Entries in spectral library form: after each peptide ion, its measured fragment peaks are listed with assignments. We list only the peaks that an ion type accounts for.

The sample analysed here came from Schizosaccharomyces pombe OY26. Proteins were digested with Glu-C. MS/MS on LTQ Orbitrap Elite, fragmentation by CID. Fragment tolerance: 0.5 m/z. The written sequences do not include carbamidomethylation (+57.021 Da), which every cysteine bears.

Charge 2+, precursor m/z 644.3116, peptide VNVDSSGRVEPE
(214.22,10) [b2] / (245.09,61) [y2] / (313.34,5) [b3] /
(428.19,4) [b4] / (515.34,2) [b5] / (585.44,4) [b6-NH3] /
(586.53,2) [b6-NH3 isotope] / (602.38,3) [b6] / (686.48,12) [y6] /
(773.43,10) [y7] / (774.55,4) [y7 isotope] / (815.54,9) [b8] /
(816.50,5) [b8 isotope] / (842.55,3) [y8-H2O] / (860.53,14) [y8] /
(861.39,5) [y8 isotope] / (914.52,14) [b9] / (975.43,23) [y9] /
(976.45,9) [y9 isotope] / (1026.53,5) [b10-NH3] / (1043.56,100) [b10] /
(1044.53,55) [b10 isotope] / (1074.59,18) [y10] / (1075.69,6) [y10 isotope]
Certainty: near certain